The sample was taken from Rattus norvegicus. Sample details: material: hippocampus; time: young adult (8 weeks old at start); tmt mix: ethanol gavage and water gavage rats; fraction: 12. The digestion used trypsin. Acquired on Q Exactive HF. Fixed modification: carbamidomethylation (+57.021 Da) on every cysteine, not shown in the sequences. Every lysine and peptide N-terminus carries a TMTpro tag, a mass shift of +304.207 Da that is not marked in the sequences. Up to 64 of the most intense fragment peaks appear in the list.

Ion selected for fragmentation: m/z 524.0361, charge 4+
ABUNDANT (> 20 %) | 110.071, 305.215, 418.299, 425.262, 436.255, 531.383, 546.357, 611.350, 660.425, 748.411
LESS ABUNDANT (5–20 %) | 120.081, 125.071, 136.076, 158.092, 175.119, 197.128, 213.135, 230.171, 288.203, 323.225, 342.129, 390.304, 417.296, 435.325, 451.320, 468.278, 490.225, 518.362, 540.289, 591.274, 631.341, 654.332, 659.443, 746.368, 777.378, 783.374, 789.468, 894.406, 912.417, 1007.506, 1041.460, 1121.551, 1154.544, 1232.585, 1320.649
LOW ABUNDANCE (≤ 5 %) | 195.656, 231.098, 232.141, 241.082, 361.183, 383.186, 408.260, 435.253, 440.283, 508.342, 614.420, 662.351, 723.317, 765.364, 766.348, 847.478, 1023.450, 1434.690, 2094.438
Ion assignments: Imm-H = 110.071, tag ion = 305.215, a1 = 390.304, b1 = 418.299, y1 = 451.320, a2 = 518.362, b2 = 546.357, y2 = 611.350, b3 = 659.443, y3 = 748.411, y4 = 847.478, y5 = 1007.506, y6 = 1121.551, y7-NH3 = 1232.585, y8 = 1320.649, y9 = 1434.690
Rank 1: LQINAQNCVHCK
Estimated probability: 99%
Modified residues: only the fixed ones
Calculated monoisotopic mass: 2092.1167 Da
Precursor error: -0.7 ppm
Matched intensity: 46%
Backbone bonds with an ion: 10 of 11
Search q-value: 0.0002
Residues whose order the peaks leave open: A5-Q6